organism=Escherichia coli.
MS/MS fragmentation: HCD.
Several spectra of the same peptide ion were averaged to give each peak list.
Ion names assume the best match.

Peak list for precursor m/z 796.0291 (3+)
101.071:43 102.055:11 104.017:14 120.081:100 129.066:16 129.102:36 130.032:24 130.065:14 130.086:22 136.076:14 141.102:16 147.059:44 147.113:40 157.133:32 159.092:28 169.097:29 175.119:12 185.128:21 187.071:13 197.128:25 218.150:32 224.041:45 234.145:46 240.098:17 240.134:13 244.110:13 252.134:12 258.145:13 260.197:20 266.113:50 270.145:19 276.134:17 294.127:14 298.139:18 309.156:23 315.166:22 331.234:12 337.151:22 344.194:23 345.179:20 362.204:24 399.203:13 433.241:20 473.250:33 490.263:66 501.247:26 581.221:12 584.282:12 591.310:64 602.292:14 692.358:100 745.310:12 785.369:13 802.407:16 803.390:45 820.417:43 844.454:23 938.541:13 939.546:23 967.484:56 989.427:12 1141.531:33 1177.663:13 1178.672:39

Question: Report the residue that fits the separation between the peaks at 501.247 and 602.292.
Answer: A difference of 101.045 is observed; it matches threonine (T), residue mass 101.048.

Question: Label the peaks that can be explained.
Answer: {"147.113": "y1", "234.145": "y2", "362.204": "y3", "433.241": "y4", "490.263": "y5", "591.310": "y6", "692.358": "y7", "820.417": "y8", "967.484": "y9", "1141.531": "y10", "258.145": "b3", "315.166": "b4", "501.247": "b5", "602.292": "b6", "989.427": "b11", "129.102": "y1-H2O", "130.086": "y1-NH3", "344.194": "y3-H2O", "345.179": "y3-NH3", "802.407": "y8-H2O", "240.134": "b3-H2O", "584.282": "b6-H2O", "473.250": "a5", "129.066": "internal GA", "187.071": "internal GE", "244.110": "internal GW", "276.134": "internal FQ", "101.071": "imm(Q)", "102.055": "imm(E)", "120.081": "imm(F)", "159.092": "imm(W)"}

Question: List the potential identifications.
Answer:
1. SGIGWTGSGGEQQC(pam)FQTTGAQSK (prob. 0.99)

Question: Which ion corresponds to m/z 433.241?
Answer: The peak at m/z 433.241 is y4: the last 4 residues (AQSK), charge 1+.

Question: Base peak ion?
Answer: The signal at m/z 692.358 corresponds to y7, namely the last 7 residues (TTGAQSK), charge 1+.

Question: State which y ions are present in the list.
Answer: y1, y2, y3, y4, y5, y6, y7, y8, y9 and y10.

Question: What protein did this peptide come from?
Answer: Maltoporin (lamB, P02943), residues 34 to 56.